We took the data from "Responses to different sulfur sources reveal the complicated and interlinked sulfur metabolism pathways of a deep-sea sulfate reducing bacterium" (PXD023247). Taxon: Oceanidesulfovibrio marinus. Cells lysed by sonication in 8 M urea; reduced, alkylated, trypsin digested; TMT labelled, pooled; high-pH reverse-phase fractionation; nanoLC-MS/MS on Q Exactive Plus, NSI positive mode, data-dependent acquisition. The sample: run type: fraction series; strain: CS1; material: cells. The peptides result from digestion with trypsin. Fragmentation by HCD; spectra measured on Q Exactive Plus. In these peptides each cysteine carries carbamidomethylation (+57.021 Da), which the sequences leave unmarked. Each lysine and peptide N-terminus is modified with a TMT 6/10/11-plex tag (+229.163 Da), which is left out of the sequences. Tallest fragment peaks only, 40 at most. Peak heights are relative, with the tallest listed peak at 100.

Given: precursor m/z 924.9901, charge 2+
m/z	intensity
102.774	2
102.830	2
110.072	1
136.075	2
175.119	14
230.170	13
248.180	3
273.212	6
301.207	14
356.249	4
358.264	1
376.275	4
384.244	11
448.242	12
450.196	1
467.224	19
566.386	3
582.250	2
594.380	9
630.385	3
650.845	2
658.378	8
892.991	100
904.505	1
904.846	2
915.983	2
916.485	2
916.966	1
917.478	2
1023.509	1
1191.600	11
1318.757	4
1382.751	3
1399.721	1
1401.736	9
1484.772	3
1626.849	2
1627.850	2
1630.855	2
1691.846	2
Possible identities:
#1 AM[+15.9949]PIPASQILDYER, 0.99
Modified residues: oxidation on M2
Formula: C79[13C]4H134N19[15N]O25S
Error: +0.1 ppm
Explained intensity: 86%
Bonds covered: 7 of 13
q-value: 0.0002
Organism: Oceanidesulfovibrio marinus
Neutral mass: 1847.966 Da
Marked peaks:
136.075  Imm-Y
175.119  y1
230.170  tag ion
273.212  a1
301.207  b1
384.244  b2-CH4SO
448.242  b2
450.196  y3-NH3
467.224  y3
582.250  y4
594.380  b4-CH4SO
630.385  a4
658.378  b4
892.991  precursor-CH4SO²⁺
915.983  precursor-H2O²⁺
916.485  precursor-H2O²⁺ isotope
1023.509  y8
1191.600  y10
1318.757  b11-CH4SO
1382.751  b11
1401.736  y12
1484.772  y13-CH4SO